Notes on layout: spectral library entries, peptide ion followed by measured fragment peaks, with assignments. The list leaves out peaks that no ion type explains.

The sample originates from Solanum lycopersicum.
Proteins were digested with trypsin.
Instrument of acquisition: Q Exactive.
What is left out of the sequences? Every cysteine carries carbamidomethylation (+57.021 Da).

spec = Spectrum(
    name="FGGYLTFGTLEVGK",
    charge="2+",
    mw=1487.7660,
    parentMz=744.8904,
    masses=[120.08, 129.10, 136.08, 147.11, 177.10, 186.12, 193.10, 204.13, 205.10, 215.14, 221.09, 243.13, 262.12, 278.11, 303.20, 391.20, 397.18, 414.24, 425.18, 432.25, 545.33, 621.30, 703.40, 850.47, 951.52, 1046.58, 1064.59, 1341.71],
    heights=[96, 19, 100, 9, 9, 6, 25, 40, 35, 6, 6, 8, 63, 29, 33, 9, 64, 8, 19, 15, 6, 7, 46, 43, 73, 6, 39, 7],
    annotation=["immonium F", "y1-H2O", "immonium Y", "y1", "a2", "y2-H2O", "internal GY-CO", "y2", "b2", "internal LT", "internal GY", "internal LE", "b3", "internal GGY", "y3", "internal GGYL", "a4", "y4-H2O", "b4", "y4", "y5", "b6-H2O", "y7", "y8", "y9", "y10-H2O", "y10", "y13"]
)
P(correct): 99%

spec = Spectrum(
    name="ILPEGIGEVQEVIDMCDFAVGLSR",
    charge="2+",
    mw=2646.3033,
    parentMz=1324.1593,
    masses=[120.08, 199.11, 199.18, 227.10, 227.17, 262.15, 284.12, 397.21, 432.26, 510.29, 531.33, 583.27, 602.36, 749.43, 1024.50, 1155.54, 1211.08, 1270.56, 1383.64, 1482.72, 1483.73, 1611.77, 1722.78, 1739.81, 1838.88, 2024.95],
    heights=[18, 12, 14, 24, 17, 12, 46, 56, 68, 15, 18, 52, 18, 68, 55, 52, 71, 99, 100, 44, 45, 50, 26, 71, 26, 54],
    annotation=["immonium F", "internal PE-CO", "a2", "internal PE", "b2", "y2", "internal PEG", "internal LPEG", "y4", "b5", "y5", "internal PEGIGE", "y6", "y7", "y9", "y10", "y22++", "y11", "y12", "y13", "y13 isotope", "y14", "y15-NH3", "y15", "y16", "y18"]
)
P(correct): 99%

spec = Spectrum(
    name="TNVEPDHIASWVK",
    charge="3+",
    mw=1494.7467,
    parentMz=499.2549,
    masses=[110.07, 129.10, 130.09, 147.11, 159.09, 199.07, 216.10, 246.18, 315.17, 350.15, 420.74, 517.78, 526.78, 534.27, 582.30, 590.33, 621.30, 703.41, 840.48, 955.50, 1052.55],
    heights=[32, 100, 57, 73, 38, 8, 50, 15, 8, 20, 21, 19, 42, 7, 20, 39, 8, 20, 15, 6, 19],
    annotation=["immonium H", "y1-H2O", "y1-NH3", "y1", "immonium W", "b2-NH3", "b2", "y2", "b3", "internal PDH", "y7++", "y9-H2O++", "y9++", "internal PDHIA", "y10-H2O++", "y5", "internal PDHIAS", "y6", "y7", "y8", "y9"]
)
P(correct): 99%